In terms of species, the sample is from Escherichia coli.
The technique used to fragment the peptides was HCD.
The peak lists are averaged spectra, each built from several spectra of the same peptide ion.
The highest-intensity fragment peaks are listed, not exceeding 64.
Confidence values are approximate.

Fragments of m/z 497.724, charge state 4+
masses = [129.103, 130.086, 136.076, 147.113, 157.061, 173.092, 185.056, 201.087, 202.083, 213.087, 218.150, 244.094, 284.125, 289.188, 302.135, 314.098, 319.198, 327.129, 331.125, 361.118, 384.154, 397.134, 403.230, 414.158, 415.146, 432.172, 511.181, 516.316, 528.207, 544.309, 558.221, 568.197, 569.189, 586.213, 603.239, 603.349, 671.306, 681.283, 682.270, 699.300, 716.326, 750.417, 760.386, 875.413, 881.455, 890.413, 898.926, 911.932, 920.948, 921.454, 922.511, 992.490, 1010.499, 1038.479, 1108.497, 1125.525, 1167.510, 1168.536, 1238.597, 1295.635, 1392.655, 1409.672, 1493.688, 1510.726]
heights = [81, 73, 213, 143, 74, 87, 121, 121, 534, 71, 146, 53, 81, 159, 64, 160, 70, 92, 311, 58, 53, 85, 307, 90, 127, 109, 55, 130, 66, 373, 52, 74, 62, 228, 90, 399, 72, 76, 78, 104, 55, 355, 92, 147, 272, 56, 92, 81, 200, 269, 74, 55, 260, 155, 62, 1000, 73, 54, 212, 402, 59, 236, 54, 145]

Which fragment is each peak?
y1 +K (147.113); y2 +A (218.150); y3 +A (289.188); y4 +N (403.230); y5 +L (516.316); y6 +S (603.349); y7 +F (750.417); y8 +M (881.455); y9 +E (1010.499); y10 +D (1125.525); y12 +GI (1295.635); y13 +N (1409.672); y14 +T (1510.726); y1-H2O (129.103); y1-NH3 (130.086); y9-H2O (992.490); y10-NH3 (1108.497); y13-NH3 (1392.655); y14-NH3 (1493.688); b4-CH4SO (414.158); int. SN (202.083); int. NE (244.094); int. SNE (331.125); int. SNET (432.172)

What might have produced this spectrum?
M(ox)SNETNGIDEMFSLNAAK - 0.99